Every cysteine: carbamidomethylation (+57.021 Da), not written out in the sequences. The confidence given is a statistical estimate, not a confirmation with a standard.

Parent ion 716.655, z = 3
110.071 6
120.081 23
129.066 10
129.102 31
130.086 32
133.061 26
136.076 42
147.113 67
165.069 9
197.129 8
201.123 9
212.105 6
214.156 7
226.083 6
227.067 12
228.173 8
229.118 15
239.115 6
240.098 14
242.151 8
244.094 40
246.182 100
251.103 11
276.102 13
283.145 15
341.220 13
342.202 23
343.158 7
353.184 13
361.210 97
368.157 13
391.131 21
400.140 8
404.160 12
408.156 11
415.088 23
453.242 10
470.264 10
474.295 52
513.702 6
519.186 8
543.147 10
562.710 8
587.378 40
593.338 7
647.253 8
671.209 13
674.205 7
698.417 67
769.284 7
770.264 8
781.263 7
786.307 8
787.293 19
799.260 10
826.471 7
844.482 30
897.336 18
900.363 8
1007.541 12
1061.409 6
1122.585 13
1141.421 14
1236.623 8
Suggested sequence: DQM(ox)QQQLNDYEQLLDVK with an aluminium ion in place of three protons (+23.958 Da); the site is not settled
Posterior probability: 0.90
Protein match: Lamin-B1 (LMNB1, P20700) | Protein positions: 351-367 | Observed mass: 2146.943 Da
What each peak is: {"246.182": "y2", "361.210": "y3", "147.113": "y1", "698.417": "y6-17", "474.295": "y4", "136.076": "immonium Y", "587.378": "y5", "130.086": "y1-17", "129.102": "y1-18", "844.482": "y7", "342.202": "internal-LLD", "415.088": "b3", "229.118": "internal-LD", "1141.421": "b9", "1122.585": "y9", "276.102": "internal-QM(ox)", "671.209": "b5", "404.160": "internal-QM(ox)Q", "1007.541": "y8", "799.260": "b6", "470.264": "internal-QLLD", "543.147": "b4", "201.123": "internal-LD-28", "242.151": "internal-QL", "228.173": "y2-18", "1236.623": "y10", "781.263": "b6-18", "826.471": "y7-18", "214.156": "internal-QL-28"}

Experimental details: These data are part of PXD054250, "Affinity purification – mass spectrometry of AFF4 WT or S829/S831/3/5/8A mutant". This sample is of Homo sapiens origin. Cleavage enzyme: trypsin. Spectra from Orbitrap Fusion Lumos. Note that fragments of known charge are reported as if singly charged.